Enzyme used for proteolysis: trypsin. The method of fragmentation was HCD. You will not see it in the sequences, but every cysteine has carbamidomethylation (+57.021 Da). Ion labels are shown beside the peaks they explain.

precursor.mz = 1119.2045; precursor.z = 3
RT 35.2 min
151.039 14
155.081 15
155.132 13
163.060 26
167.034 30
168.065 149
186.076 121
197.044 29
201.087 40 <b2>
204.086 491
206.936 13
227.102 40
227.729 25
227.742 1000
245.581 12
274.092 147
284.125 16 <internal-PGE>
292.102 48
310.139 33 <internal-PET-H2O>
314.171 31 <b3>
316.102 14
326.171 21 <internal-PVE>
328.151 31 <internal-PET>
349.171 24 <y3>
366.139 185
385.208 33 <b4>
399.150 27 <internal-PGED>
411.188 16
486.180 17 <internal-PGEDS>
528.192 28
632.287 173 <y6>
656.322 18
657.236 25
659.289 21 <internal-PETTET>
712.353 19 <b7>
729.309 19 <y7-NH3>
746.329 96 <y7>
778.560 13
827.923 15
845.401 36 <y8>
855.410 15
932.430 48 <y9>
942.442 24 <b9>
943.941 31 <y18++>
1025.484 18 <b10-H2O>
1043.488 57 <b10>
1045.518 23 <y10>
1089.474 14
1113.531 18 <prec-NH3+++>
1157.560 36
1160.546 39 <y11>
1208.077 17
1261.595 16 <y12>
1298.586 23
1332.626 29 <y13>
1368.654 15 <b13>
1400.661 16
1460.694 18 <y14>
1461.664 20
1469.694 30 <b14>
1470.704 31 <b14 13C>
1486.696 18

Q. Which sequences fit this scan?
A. AELAPETTETPVETPETVQATDLSVNPGEDSK (prob. 99%)

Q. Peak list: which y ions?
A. y3, y6, y7, y8, y9, y10, y11, y12, y13, y14 and y18.

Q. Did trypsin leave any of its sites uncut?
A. No site was missed.

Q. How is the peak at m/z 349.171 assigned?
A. m/z 349.171: y3, the last 3 residues (DSK), charge 1+.